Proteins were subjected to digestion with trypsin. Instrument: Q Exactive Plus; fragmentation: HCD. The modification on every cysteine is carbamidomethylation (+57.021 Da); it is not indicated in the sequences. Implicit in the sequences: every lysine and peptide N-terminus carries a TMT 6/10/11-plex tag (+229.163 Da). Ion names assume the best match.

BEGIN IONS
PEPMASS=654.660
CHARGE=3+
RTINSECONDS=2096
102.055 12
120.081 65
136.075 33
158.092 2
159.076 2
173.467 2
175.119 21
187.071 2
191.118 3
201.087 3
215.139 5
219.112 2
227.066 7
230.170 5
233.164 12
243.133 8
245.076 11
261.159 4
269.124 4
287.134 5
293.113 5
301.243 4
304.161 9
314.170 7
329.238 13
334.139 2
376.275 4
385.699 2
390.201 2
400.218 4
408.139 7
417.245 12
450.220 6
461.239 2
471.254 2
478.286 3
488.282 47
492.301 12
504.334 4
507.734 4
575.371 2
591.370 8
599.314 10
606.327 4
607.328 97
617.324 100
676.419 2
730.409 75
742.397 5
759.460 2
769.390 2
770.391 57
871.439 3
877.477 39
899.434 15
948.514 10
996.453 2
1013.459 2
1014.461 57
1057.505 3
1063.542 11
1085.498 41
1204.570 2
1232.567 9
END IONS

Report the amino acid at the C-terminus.
Arginine, i.e. R.

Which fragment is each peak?
y1 (175.119), y2 (304.161), y3 (417.245), y4 (488.282), y5 (617.324), y6 (730.409), y7 (877.477), y8 (948.514), y9 (1063.542), b1 (329.238), b2 (492.301), b3 (607.328), b4 (770.391), b5 (899.434), b6 (1014.461), b7 (1085.498), b8 (1232.567), y1-NH3 (158.092), y2-NH3 (287.134), y3-NH3 (400.218), y4-NH3 (471.254), y5-H2O (599.314), b6-H2O (996.453), a1 (301.243), a4 (742.397), a5 (871.439), a7 (1057.505), a8 (1204.570), internal DA-CO (159.076), internal DA (187.071), internal AF-CO (191.118), internal EA (201.087), internal IE-CO (215.139), internal AF (219.112), internal ED-H2O (227.066), internal FI-CO (233.164), internal IE (243.133), internal ED (245.076), internal FI (261.159), internal YE (293.113), internal IEA (314.170), internal DAF (334.139), internal FIE (390.201), internal DYE (408.139), internal AFIE (461.239), imm(E) (102.055), imm(F) (120.081), imm(Y) (136.075), tag ion (230.170)

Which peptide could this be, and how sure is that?
VYDYEDAFIEALER - 99%

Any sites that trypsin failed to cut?
None.

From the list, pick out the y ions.
y1, y2, y3, y4, y5, y6, y7, y8 and y9.